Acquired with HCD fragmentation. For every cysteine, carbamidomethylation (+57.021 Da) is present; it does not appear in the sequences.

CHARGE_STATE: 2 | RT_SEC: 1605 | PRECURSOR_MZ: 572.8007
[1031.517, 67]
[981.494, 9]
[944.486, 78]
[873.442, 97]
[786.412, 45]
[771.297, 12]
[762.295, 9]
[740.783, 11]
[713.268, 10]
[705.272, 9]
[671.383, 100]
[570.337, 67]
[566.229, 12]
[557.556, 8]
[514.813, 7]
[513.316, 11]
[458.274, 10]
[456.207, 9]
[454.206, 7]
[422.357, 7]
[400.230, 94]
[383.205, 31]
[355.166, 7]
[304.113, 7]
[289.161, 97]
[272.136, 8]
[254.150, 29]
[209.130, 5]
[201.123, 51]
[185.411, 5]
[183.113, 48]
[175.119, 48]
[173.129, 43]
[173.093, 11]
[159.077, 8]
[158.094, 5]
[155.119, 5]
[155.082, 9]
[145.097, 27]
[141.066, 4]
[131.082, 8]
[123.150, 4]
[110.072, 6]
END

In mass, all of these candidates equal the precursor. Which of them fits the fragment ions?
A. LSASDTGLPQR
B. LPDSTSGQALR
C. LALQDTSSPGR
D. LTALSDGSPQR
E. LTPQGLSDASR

Choice A (LSASDTGLPQR). Matched fragment ions of the b and y series: 10 for A, 2 for B, 2 for C, 3 for D and 2 for E.

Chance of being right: 99%
Fragment annotation:
131.082 int(SA-28)
141.066 int(SA-18)
158.094 y1-17
159.077 int(SA)
173.129 a2
175.119 y1
183.113 b2-18
201.123 b2
254.150 b3-18
304.113 int(SDT)
383.205 y3-17
400.230 y3
456.207 b5-18
513.316 y4
570.337 y5
671.383 y6
786.412 y7
873.442 y8
944.486 y9
1031.517 y10